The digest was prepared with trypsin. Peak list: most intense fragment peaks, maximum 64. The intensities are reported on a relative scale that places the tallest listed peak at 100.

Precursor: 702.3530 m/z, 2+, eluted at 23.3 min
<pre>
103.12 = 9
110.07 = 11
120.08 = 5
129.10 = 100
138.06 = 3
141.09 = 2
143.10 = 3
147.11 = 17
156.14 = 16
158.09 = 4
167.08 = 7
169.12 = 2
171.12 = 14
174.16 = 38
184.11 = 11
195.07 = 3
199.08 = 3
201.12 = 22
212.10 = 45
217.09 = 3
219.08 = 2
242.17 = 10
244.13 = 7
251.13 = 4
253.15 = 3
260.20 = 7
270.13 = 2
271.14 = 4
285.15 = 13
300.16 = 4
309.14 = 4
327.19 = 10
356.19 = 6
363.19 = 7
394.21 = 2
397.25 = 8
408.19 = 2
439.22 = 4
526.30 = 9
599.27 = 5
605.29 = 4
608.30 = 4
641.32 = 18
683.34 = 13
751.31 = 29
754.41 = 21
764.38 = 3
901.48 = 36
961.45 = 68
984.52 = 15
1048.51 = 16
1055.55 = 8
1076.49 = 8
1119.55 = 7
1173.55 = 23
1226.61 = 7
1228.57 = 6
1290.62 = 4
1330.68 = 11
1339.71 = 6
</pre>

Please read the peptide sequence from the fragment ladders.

At charge 2+, a precursor m/z of 702.3530 gives a neutral mass of 1402.691 Da.

In the y series, reading runs from the C-terminus and begins at water plus a proton (19.018):
y2 260.20: +241.18 = maybe K + L/I; order not shown
y3 397.25: +137.05 = H
y4 526.30: +129.05 = E
y5 641.32: +115.02 = D
y6 754.41: +113.09 = L/I
y7 901.48: +147.07 = F
y8 1048.51: +147.03 = M(+15.99)
y9 1119.55: +71.04 = A
y11 1290.62: +171.07 = maybe G + N; order not shown
From: last y ion; to: whole peptide (MH+); difference: 113.08 = L/I

b ions read from the N-terminal end; the starting point is a proton (1.007):
b2 171.12: +170.11 = maybe A + V, or G + L/I; order not shown
b3 285.15: +114.03 = N
b4 356.19: +71.04 = A

Between the cleavages of b 171.12 and y 1290.62, by the precursor mass: 57.03 = G

What the steps support is LGNAM[+15.9949]FLDEH[241.18]; they leave the rest open. L stands for leucine or isoleucine, which have the same mass.

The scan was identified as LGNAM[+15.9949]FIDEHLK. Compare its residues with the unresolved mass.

241.18 Da is LK, whose residues add up to 241.179.
The peptide's calculated mass is 1402.691 Da.

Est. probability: 99%
Explained peaks: 110.07 H immonium; 120.08 F immonium; 129.10 y1-H2O; 171.12 b2; 260.20 y2; 285.15 b3; 356.19 b4; 397.25 y3; 526.30 y4; 608.30 y10-H2O^2; 641.32 y5; 754.41 y6; 901.48 y7; 984.52 y8-CH4SO; 1048.51 y8; 1055.55 y9-CH4SO; 1119.55 y9; 1226.61 y11-CH4SO; 1290.62 y11